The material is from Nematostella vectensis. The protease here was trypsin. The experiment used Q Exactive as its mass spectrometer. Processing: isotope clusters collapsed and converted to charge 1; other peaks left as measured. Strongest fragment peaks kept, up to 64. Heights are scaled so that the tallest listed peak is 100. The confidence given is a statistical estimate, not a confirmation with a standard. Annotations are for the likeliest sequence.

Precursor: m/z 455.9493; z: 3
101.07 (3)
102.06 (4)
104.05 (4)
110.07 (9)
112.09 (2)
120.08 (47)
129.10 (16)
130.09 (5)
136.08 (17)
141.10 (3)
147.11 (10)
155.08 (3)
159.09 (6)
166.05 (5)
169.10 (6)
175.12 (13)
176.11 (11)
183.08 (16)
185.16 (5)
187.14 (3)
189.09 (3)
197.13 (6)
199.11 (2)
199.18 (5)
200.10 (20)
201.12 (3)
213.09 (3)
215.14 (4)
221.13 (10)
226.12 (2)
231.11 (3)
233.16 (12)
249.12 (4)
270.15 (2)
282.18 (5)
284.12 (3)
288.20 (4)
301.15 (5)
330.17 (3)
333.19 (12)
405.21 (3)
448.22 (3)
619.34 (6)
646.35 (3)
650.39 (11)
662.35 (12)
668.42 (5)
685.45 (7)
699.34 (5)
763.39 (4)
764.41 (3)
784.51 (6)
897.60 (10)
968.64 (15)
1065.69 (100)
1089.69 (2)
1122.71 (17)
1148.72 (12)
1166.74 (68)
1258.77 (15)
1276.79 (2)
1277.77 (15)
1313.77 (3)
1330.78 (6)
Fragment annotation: y1 +R 175.12, y6 685.45, y7 +V 784.51, y8 +L 897.60, y9 +A 968.64, y10 +P 1065.69, y11 +T 1166.74, b2 +AQ 200.10, b3 +T 301.15, y6-NH3 668.42, y11-H2O 1148.72, y12-H2O 1276.79, y12-NH3 1277.77, b2-NH3 183.08, b3-NH3 284.12, PA-CO internal 141.10, PA internal 169.10, TP internal 199.11, TPA internal 270.15, PAL internal 282.18, imm. Q 101.07, imm. R-NH3 112.09
Leading candidate: AQTPALVGLALRR - 0.99
Monoisotopic mass: 1364.8252 Da
Precursor mass error: +0.6 ppm
Share of listed intensity explained: 51%
Cleavages seen: 7 of 12
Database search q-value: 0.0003
Source protein: Elongin-B (NEMVEDRAFT_v1g116912, A7SFY6)
Location: 69-81
Species: Nematostella vectensis
Precursor neutral mass: 1364.826 Da
Residues the ladder does not order: A1-Q2, G8-R12